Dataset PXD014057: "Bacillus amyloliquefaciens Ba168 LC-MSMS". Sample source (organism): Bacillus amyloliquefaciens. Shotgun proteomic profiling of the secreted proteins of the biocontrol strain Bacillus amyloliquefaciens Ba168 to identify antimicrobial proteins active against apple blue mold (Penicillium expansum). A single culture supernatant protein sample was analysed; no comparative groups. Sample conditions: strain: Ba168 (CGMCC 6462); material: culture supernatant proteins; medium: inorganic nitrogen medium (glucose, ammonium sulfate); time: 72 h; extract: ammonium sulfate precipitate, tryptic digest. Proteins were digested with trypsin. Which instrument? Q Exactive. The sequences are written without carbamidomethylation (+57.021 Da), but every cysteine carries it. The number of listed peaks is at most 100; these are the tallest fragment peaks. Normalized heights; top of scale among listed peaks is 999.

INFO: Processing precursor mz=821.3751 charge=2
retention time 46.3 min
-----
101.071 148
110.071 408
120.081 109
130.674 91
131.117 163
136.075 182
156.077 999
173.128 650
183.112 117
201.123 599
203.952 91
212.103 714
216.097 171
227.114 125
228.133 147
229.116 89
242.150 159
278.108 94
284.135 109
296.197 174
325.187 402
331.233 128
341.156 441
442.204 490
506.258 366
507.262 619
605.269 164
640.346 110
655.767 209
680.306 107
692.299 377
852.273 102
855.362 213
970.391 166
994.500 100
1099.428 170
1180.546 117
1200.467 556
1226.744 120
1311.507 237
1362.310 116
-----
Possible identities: {"LSIQTEDYSYTGGAH": "99%"}
Modifications: none; Chemical formula: C71H104N18O27; Monoisotopic mass: 1640.7318 Da; Precursor error: +2.3 ppm; Intensity explained: 59%; Backbone bonds with an ion: 11 of 14; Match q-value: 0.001; Measured neutral mass: 1640.736 Da; Order not fixed by the main ion series: L1-S2, I3-T5
Interpreted peaks: immonium Q = 101.07; immonium H = 110.07; immonium Y = 136.08; y1 = 156.08; a2 = 173.13; b2-H2O = 183.11; b2 = 201.12; TGG internal = 216.10; y2 = 227.11; IQ internal = 242.15; y3 = 284.14; b3-H2O = 296.20; y4 = 341.16; y5 = 442.20; y6 = 605.27; y12-H2O(2+) = 655.77; y7 = 692.30; y8 = 855.36; y9 = 970.39; y10 = 1099.43; y12-NH3 = 1311.51